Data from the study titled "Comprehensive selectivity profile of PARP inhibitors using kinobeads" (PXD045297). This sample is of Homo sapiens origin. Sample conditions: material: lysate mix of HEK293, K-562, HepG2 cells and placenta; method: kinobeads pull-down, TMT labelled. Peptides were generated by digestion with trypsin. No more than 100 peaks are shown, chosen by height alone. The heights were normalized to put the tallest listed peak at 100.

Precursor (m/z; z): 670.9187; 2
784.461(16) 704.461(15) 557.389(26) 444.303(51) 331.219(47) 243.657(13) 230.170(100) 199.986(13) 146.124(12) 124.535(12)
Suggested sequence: [TMT6plex]-TLLFFNK[TMT6plex]
Assignment confidence: very strong
Intensity explained: 84%
Backbone bonds with an ion: 4 of 6
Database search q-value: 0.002
Source protein: Zinc finger protein 592 (ZNF592, Q92610)
Protein positions: 623-629
Protein's organism: Homo sapiens
Residues whose order the peaks leave open: F5-K7
Fragment ions: 230.17 = cleaved tag, 331.22 = b1, 444.30 = b2, 557.39 = b3, 704.46 = b4, 784.46 = y4